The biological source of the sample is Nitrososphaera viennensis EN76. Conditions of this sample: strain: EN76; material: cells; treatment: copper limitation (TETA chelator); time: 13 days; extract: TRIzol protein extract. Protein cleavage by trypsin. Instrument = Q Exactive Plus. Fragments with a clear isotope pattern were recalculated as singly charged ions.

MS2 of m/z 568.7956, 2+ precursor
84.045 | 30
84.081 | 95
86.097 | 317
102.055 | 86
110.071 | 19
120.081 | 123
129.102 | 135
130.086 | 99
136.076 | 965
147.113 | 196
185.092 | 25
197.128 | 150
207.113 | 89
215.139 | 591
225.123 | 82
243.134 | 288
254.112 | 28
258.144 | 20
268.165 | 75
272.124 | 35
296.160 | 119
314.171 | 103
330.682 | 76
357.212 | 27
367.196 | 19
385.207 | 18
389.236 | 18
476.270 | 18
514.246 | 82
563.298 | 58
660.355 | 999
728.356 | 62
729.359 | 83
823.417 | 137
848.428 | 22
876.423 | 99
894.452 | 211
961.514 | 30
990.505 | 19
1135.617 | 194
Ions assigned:
- 147.113: y1 +K
- 389.236: y3 +IE
- 476.270: y4 +S
- 563.298: y5 +S
- 660.355: y6 +P
- 330.682: y6++
- 823.417: y7 +Y
- 894.452: y8 +A
- 243.134: b2 +EL
- 314.171: b3 +A
- 129.102: y1-H2O
- 130.086: y1-NH3
- 258.144: y2-H2O
- 990.505: y9-NH3
- 225.123: b2-H2O
- 296.160: b3-H2O
- 102.055: a1
- 215.139: a2
- 185.092: internal-PS
- 254.112: internal-PSS-H2O
- 272.124: internal-PSS
- 385.207: internal-PSSI
- 514.246: internal-PSSIE
- 84.045: E-H2O immonium
- 84.081: K-NH3 immonium
- 86.097: L/I immonium
- 136.076: Y immonium
Interpretation: ELAYPSSIEK (0.99)
Formula: C51H81N11O18 | Precursor error: +0.5 ppm | Matched intensity: 83% | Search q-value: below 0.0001 | Protein's organism: Nitrososphaera viennensis | Residues whose order the peaks leave open: E1-L2, I8-E9